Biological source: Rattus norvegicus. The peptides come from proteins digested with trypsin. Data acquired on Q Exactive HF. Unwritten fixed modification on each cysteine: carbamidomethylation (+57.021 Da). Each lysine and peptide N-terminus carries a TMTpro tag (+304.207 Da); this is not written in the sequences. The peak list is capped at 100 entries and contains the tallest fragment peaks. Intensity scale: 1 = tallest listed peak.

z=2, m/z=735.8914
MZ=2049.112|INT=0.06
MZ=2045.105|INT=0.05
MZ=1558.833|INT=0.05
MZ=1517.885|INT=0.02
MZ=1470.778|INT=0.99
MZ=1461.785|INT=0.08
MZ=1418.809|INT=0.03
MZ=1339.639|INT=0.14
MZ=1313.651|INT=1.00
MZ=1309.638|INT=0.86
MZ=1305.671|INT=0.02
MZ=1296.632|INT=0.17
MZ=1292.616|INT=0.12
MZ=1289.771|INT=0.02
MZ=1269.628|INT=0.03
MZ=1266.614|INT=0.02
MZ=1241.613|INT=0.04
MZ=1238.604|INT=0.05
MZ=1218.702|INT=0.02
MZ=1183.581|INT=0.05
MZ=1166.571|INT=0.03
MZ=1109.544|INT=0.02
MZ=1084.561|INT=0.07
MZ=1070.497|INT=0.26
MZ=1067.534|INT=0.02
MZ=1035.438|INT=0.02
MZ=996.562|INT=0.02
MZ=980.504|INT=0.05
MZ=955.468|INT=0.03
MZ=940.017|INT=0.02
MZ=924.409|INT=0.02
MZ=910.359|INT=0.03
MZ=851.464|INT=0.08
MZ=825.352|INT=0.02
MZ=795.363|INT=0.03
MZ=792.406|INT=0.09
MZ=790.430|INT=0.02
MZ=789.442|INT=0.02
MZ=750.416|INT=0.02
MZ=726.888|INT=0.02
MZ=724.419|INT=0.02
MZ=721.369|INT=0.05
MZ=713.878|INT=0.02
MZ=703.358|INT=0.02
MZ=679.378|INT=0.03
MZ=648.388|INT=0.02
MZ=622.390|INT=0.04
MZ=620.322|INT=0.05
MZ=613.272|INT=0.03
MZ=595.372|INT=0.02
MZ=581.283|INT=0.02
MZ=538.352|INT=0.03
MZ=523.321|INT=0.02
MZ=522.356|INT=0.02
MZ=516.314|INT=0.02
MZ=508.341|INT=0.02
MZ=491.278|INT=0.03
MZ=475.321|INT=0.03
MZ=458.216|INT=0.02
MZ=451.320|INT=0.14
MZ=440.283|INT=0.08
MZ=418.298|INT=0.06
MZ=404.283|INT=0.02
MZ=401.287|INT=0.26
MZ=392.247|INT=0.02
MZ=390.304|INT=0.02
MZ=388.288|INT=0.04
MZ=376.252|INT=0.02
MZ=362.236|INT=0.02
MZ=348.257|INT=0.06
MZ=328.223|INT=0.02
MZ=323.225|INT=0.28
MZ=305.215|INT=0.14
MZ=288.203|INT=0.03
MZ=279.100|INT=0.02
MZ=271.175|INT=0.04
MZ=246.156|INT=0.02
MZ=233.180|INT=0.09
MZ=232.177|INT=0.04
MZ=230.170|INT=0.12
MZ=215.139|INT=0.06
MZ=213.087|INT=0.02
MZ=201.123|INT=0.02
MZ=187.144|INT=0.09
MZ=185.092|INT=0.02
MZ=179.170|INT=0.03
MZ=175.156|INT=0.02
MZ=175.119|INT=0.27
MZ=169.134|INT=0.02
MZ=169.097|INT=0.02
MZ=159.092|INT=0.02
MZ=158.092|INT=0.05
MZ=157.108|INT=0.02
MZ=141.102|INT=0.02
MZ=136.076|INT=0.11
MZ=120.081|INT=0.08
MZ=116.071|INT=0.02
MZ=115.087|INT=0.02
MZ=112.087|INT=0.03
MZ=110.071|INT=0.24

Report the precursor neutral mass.
First m/z − 1.00728, then × 2: 1469.768 Da.

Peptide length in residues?
It contains 10 residues.

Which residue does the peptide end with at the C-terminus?
It is arginine (R).

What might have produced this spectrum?
GEETAYDILR
Confidence in the match: confident

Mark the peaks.
112.087 = imm. R-NH3, 136.076 = imm. Y, 157.108 = y1-H2O, 158.092 = y1-NH3, 175.119 = y1, 271.175 = y2-NH3, 288.203 = y2, 305.215 = tag ion, 362.236 = b1, 401.287 = y3, 491.278 = b2, 516.314 = y4, 620.322 = b3, 679.378 = y5, 703.358 = b4-H2O, 721.369 = b4, 726.888 = precursor-H2O^2, 750.416 = y6, 792.406 = b5, 851.464 = y7, 955.468 = b6, 980.504 = y8, 1070.497 = b7, 1109.544 = y9, 1183.581 = b8, 1470.778 = precursor

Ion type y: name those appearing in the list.
y1, y2, y3, y4, y5, y6, y7, y8 and y9.